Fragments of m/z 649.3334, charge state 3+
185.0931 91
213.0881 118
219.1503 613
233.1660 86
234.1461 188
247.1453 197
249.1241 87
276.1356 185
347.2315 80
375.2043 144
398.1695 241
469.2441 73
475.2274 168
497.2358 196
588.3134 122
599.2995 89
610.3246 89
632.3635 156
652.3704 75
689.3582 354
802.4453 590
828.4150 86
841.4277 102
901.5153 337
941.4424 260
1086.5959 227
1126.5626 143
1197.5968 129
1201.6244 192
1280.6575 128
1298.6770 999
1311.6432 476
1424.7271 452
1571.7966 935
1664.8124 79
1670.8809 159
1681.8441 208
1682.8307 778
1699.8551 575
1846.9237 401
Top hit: VFQFLNAK[+57.0215]C[+57.0215]ESAFLSK
Certainty: 0.90
PTMs: carbamidomethylation on K8 and carbamidomethylation on C9
Precursor error: +0.8 ppm
Bond coverage: 11 of 15
Residues whose order the peaks leave open: C9-E10, S11-F13, S15-K16
Peak annotations: 219.1503: a2, 234.1461: y2, 247.1453: b2, 276.1356: int. FQ, 347.2315: y3, 375.2043: b3, 599.2995: y10 2+, 652.3704: y6, 841.4277: y14-H2O 2+, 941.4424: y8, 1126.5626: y9, 1197.5968: y10, 1311.6432: y11, 1424.7271: y12, 1571.7966: y13, 1681.8441: y14-H2O, 1682.8307: y14-NH3, 1699.8551: y14, 1846.9237: y15

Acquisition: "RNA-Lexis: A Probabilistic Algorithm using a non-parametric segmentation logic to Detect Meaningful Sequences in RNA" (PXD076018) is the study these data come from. Organism of origin: Homo sapiens. Enzyme used for proteolysis: trypsin. These spectra were measured on Orbitrap Exploris 480. These are deconvoluted peaks, so an ion of higher charge, the precursor included, can appear at its 1+ m/z.